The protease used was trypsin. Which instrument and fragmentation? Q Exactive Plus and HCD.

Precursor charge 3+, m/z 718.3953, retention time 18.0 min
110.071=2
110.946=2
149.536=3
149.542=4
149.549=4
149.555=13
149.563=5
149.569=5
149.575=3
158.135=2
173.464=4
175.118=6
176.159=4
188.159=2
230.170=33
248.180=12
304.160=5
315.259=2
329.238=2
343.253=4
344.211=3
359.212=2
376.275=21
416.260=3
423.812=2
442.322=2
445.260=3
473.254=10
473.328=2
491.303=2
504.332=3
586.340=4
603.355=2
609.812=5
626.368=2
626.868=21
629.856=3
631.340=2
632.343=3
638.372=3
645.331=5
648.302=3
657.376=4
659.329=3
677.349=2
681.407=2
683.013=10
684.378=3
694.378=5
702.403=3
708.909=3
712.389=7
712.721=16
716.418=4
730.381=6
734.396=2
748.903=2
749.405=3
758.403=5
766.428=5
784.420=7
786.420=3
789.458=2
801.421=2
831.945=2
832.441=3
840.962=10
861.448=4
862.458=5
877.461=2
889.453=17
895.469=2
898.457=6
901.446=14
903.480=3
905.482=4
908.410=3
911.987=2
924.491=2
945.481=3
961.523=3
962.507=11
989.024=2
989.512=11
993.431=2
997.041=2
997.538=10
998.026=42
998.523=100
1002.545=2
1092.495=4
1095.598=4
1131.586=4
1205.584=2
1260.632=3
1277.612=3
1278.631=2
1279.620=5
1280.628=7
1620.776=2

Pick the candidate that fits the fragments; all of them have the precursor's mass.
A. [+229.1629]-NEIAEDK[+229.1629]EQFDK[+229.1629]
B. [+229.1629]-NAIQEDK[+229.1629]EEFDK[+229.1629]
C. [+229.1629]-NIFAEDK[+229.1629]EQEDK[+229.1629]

[+229.1629]-NEIAEDK[+229.1629]EQFDK[+229.1629], option A. Compare the matched b and y ions: 22 for A, 9 for B and 7 for C.

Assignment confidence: 99%
Matched peaks: 376.275 [y1] | 491.303 [y2] | 638.372 [y3] | 766.428 [y4] | 895.469 [y5] | 626.868 [y6++] | 684.378 [y7++] | 748.903 [y8++] | 784.420 [y9++] | 840.962 [y10++] | 905.482 [y11++] | 344.211 [b1] | 473.254 [b2] | 586.340 [b3] | 657.376 [b4] | 786.420 [b5] | 901.446 [b6] | 629.856 [b7++] | 694.378 [b8++] | 758.403 [b9++] | 831.945 [b10++] | 889.453 [b11++] | 749.405 [y4-NH3] | 877.461 [y5-H2O] | 832.441 [y10-NH3++] | 445.260 [a2] | 712.389 [parent-H2O+++] | 712.721 [parent-NH3+++] | 230.170 [tag ion]